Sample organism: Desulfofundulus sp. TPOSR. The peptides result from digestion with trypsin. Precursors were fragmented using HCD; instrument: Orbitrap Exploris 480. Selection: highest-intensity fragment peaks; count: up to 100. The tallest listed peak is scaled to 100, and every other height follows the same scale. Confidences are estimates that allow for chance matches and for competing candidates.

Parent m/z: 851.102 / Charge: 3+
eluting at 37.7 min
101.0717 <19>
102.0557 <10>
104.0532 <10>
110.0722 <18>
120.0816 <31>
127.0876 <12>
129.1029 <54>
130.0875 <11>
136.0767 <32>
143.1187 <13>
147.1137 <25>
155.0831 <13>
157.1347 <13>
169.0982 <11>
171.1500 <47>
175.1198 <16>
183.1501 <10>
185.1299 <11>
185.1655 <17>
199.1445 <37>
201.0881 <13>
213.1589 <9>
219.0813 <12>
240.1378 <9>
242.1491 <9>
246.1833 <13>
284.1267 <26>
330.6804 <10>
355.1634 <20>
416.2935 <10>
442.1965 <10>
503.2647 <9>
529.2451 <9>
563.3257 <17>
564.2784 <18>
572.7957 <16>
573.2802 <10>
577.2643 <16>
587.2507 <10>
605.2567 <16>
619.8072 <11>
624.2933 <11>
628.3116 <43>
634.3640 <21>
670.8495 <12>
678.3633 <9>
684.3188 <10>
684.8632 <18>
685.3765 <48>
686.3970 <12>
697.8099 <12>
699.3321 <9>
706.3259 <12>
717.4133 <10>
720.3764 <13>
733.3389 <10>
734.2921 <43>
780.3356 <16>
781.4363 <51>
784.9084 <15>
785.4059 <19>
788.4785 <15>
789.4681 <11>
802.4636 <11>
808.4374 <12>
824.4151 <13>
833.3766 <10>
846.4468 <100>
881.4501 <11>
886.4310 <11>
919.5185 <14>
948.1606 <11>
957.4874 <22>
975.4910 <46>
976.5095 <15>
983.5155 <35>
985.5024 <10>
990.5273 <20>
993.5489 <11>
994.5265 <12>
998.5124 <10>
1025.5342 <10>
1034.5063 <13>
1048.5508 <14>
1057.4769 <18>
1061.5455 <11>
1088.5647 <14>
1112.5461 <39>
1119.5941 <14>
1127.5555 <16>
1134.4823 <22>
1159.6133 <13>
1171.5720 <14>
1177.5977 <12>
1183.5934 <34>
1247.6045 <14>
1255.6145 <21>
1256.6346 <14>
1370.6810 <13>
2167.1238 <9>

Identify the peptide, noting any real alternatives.
VVTEKQPSEEQLAEMAFAM(+15.99)AVVK (99%)

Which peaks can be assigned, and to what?
mz,ion
129.10,y1-H2O
781.44,y7
685.38,b6
171.15,a2
628.31,b11 2+
1112.55,y10
199.14,b2
983.52,y9
1183.59,y11
120.08,Imm-F
147.11,y1
1255.61,b11
634.36,y6
785.41,b14 2+ iso1
101.07,Imm-Q
564.28,b10 2+
684.86,b12 2+
563.33,y5
1127.56,b10
784.91,b14 2+
919.52,y9-CH4SO
1048.55,y10-CH4SO
1119.59,y11-CH4SO
246.18,y2
720.38,b13 2+
619.81,b11-NH3 2+
130.09,y1-NH3
102.06,Imm-E
442.20,int. QPSE
416.29,y4
104.05,Imm-M
998.51,b9
684.32,int. PSEEQL

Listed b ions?
b2, b6, b9, b10, b11, b12, b13 and b14.

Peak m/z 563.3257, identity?
m/z 563.3257 is assigned as y5, that is, the last 5 residues (MAVVK), charge 1+.